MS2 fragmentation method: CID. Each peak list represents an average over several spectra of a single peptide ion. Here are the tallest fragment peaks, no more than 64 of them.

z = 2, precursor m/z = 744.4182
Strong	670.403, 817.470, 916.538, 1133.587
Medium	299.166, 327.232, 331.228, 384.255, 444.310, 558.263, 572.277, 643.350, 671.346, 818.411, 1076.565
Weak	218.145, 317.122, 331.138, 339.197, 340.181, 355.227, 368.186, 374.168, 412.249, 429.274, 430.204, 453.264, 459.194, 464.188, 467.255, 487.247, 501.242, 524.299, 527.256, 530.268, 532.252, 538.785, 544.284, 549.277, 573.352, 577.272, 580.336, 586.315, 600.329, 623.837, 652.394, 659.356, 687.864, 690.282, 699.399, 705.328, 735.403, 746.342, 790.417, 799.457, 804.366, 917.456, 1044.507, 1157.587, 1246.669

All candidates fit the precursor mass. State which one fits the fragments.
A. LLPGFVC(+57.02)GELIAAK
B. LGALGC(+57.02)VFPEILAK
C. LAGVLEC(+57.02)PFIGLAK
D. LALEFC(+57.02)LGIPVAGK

Candidate B, LGALGC(+57.02)VFPEILAK. b and y ions matched to peaks: 2 for A, 21 for B, 7 for C and 1 for D.

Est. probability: 0.99
What each peak is: 218.145 [y2], 331.228 [y3], 444.310 [y4], 573.352 [y5], 670.403 [y6], 817.470 [y7], 916.538 [y8], 1076.565 [y9], 538.785 [y9(2+)], 1133.587 [y10], 1246.669 [y11], 623.837 [y11(2+)], 659.356 [y12(2+)], 687.864 [y13(2+)], 355.227 [b4], 412.249 [b5], 572.277 [b6], 671.346 [b7], 818.411 [b8], 1044.507 [b10], 1157.587 [b11], 652.394 [y6-H2O], 799.457 [y7-H2O], 530.268 [y9-NH3(2+)], 327.232 [a4], 384.255 [a5], 544.284 [a6], 643.350 [a7], 790.417 [a8], 735.403 [parent-H2O(2+)], 299.166 [internal-GALG], 317.122 [internal-GC(+57.02)V], 331.138 [internal-LGC(+57.02)], 340.181 [internal-PEI], 374.168 [internal-FPE], 430.204 [internal-LGC(+57.02)V], 453.264 [internal-PEIL], 464.188 [internal-GC(+57.02)VF], 487.247 [internal-FPEI], 524.299 [internal-PEILA]